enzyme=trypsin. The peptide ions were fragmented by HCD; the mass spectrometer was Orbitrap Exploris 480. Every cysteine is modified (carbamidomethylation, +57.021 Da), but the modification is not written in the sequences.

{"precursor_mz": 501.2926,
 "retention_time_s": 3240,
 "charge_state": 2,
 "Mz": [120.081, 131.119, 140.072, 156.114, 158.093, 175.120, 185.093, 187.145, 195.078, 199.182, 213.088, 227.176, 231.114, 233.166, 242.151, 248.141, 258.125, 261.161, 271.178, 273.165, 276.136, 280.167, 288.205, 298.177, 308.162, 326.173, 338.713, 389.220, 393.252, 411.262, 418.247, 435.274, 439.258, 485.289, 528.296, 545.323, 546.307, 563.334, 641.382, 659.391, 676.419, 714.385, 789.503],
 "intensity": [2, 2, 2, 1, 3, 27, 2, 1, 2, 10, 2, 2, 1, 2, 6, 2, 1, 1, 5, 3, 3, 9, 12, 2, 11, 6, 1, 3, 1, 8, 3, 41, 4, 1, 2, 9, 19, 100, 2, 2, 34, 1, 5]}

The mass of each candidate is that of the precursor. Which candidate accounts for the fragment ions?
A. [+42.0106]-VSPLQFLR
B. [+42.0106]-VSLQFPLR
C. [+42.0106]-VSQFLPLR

(A)
b and y ions matched in the spectrum: 9 for A, 3 for B and 3 for C.

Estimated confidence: very strong, 99%
Fragment ions: immonium F = 120.081 | y1-NH3 = 158.093 | y1 = 175.120 | int SP = 185.093 | int FL-CO = 233.166 | int LQ = 242.151 | int QF-CO = 248.141 | int FL = 261.161 | y2-NH3 = 271.178 | int QF = 276.136 | y2 = 288.205 | a3 = 298.177 | b3-H2O = 308.162 | b3 = 326.173 | y5(2+) = 338.713 | int LQF = 389.220 | a4 = 411.262 | y3-NH3 = 418.247 | y3 = 435.274 | b4 = 439.258 | y4-H2O = 545.323 | y4-NH3 = 546.307 | y4 = 563.334 | y5-NH3 = 659.391 | y5 = 676.419 | b6 = 714.385